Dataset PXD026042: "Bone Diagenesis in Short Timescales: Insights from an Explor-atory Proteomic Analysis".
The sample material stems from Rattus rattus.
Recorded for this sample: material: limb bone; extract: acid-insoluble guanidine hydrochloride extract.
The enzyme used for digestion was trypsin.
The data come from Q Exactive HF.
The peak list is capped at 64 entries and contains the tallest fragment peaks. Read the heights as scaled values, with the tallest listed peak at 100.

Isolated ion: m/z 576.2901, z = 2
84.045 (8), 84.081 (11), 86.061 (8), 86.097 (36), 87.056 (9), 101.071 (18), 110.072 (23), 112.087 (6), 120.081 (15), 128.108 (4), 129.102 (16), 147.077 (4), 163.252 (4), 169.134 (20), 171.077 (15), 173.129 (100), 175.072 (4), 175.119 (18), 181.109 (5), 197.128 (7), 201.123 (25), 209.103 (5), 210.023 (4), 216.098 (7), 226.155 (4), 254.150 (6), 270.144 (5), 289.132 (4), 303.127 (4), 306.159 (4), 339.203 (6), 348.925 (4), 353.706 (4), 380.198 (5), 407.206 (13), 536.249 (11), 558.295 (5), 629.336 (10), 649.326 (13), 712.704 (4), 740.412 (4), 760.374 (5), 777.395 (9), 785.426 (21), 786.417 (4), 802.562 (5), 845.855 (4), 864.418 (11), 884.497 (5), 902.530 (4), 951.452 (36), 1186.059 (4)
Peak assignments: 84.045 = Imm-E-H2O, 86.097 = Imm-L/I, 101.071 = Imm-Q, 112.087 = Imm-R-NH3, 147.077 = internal SS-CO, 173.129 = a2, 175.072 = internal SS, 175.119 = y1, 201.123 = b2, 216.098 = internal SQ, 270.144 = b3-H2O, 289.132 = y2-NH3, 303.127 = internal SSQ, 306.159 = y2, 380.198 = y6-H2O(2+), 407.206 = y3, 536.249 = y4, 649.326 = y5, 777.395 = y6, 864.418 = y7, 951.452 = y8
Proposed sequence: SLSSQIETMR
Chance of being right: 99%
Alternative assignments: none in contention
Elemental formula: C46H82N14O18S | Calculated monoisotopic mass: 1150.5652 Da | Mass error: +0.4 ppm | Explained intensity: 58% | Backbone bonds with an ion: 8 of 9 | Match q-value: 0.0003 | Neutral mass: 1150.566 Da | Order taken from the database: S1-L2